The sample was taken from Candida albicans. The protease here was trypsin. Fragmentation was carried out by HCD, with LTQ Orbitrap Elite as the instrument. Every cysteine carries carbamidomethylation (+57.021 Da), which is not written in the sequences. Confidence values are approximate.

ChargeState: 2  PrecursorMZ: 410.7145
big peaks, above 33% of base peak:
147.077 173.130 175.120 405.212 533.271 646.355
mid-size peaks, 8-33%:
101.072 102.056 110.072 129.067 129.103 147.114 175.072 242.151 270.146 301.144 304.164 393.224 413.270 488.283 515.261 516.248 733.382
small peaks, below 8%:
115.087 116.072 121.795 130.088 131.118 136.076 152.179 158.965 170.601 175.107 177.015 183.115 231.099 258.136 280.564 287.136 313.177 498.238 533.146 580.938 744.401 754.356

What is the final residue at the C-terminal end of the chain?
That is arginine (R).

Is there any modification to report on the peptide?
No, nothing to report.

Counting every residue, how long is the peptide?
It contains 7 residues.

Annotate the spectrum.
imm Q: 101.072
imm E: 102.056
a2: 147.077
b2: 175.072
y1: 175.120
int(TE): 231.099
int(IQ): 242.151
y4-H2O^2: 258.136
b3-H2O: 270.146
y2-NH3: 287.136
y2: 304.164
y3: 405.212
y4-H2O: 515.261
y4-NH3: 516.248
y4: 533.271
y5: 646.355
y6: 733.382

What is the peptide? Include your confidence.
SSIQTER
Certainty: 99%

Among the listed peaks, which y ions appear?
y1, y2, y3, y4, y5 and y6.

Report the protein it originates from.
Acyl-coenzyme A oxidase (POX1-3, Q5AJD9), residues 18 to 24.

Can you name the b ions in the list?
b2.

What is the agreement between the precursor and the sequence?
Compared with the calculated m/z (410.7116), the error amounts to +7.1 ppm.